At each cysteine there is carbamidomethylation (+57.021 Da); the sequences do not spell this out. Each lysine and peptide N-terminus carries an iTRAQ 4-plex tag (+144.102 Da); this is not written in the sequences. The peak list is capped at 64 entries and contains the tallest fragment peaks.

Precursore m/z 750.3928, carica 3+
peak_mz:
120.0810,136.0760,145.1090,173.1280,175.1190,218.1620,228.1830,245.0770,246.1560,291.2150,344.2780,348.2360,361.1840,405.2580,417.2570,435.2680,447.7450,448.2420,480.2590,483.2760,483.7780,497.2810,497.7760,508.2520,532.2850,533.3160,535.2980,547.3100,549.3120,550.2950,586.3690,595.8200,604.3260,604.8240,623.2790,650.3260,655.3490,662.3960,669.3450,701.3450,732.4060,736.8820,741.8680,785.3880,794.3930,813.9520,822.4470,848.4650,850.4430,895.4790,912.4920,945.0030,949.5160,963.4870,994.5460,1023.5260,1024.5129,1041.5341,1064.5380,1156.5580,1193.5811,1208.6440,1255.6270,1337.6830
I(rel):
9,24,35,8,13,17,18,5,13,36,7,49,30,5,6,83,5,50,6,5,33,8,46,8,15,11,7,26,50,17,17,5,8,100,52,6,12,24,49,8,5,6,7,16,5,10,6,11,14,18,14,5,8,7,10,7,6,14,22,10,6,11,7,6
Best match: TDFDKVVDEYSLNSGK
Match confidence: firm, 99%
Monoisotopic mass: 2248.1589 Da; Matched intensity: 80%; Cleavages seen: 14 of 15; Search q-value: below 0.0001; From protein: Hexokinase-1 (Hk1, P17710); Protein positions: 779-794; Taxon: Mus musculus
What each peak is: y1 at 291.2150 | y2 at 348.2360 | y3 at 435.2680 | y4 at 549.3120 | y5 at 662.3960 | y7 at 912.4920 | y8 at 1041.5341 | y9 at 1156.5580 | y10 at 1255.6270 | y12(2+) at 813.9520 | y14(2+) at 945.0030 | b1 at 246.1560 | b2 at 361.1840 | b3 at 508.2520 | b4 at 623.2790 | b5 at 895.4790 | b5(2+) at 448.2420 | b6 at 994.5460 | b6(2+) at 497.7760 | b7(2+) at 547.3100 | b8 at 1208.6440 | b8(2+) at 604.8240 | b9 at 1337.6830 | b9(2+) at 669.3450 | b11(2+) at 794.3930 | y3-18 at 417.2570 | y4-17 at 532.2850 | y6-17 at 732.4060 | y7-18(2+) at 447.7450 | y8-18 at 1023.5260 | y8-17 at 1024.5129 | b8-18(2+) at 595.8200 | b10-18(2+) at 741.8680 | b11-18(2+) at 785.3880 | a1 at 218.1620 | a3 at 480.2590 | DE internal at 245.0770 | FDK internal at 535.2980 | DKVV internal at 586.3690 | DFDK internal at 650.3260 | Imm-F at 120.0810 | Imm-Y at 136.0760 | cleaved tag at 145.1090

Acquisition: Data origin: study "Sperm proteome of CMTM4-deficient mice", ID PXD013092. The biological material was derived from Mus musculus. Recorded for this sample: material: sperm; itraq mix: Cmtm4 knockout and wild type. enzyme=trypsin. Mass spectrometer used: Q Exactive.